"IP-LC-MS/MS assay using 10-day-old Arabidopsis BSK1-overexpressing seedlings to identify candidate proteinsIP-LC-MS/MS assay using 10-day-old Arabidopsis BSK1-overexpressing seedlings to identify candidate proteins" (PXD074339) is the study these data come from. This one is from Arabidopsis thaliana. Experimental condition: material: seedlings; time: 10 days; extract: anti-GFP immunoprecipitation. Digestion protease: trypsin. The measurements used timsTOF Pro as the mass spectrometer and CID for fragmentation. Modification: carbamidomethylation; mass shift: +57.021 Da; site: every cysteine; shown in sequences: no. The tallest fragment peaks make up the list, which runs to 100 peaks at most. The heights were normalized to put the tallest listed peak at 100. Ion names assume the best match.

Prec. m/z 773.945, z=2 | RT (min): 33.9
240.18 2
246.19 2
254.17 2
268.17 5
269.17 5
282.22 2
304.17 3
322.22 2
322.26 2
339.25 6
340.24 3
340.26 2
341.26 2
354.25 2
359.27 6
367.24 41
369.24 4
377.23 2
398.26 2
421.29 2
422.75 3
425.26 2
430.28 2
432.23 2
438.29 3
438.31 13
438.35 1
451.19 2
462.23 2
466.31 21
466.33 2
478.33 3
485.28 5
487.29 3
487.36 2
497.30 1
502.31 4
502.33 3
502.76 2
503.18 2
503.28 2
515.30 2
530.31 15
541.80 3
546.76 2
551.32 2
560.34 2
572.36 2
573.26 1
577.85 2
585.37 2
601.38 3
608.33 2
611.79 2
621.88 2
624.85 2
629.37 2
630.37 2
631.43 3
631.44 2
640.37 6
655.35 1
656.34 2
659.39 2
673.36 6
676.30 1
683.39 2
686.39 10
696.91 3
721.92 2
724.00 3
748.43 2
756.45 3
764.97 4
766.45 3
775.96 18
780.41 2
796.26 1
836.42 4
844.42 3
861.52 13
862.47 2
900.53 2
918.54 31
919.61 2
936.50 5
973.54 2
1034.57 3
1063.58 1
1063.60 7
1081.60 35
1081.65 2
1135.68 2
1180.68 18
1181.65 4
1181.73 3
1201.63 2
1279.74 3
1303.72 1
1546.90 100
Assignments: 246.19 (y2), 359.27 (y3), 487.36 (y4), 631.43 (y6), 861.52 (y8), 918.54 (y9), 1081.60 (y10), 1180.68 (y11), 1279.74 (y12), 640.37 (y12^2), 696.91 (y13^2), 268.17 (b3), 367.24 (b4), 466.31 (b5), 629.37 (b6), 686.39 (b7), 341.26 (y3-H2O), 422.75 (y8-NH3^2), 900.53 (y9-H2O), 1063.58 (y10-H2O), 438.31 (a5), 601.38 (a6), 1546.90 (parent), 451.19 (internal YGTE)
Best match: GPLVVYGTEGSKIVK [secure]
Mods: none; Calculated monoisotopic mass: 1545.8766 Da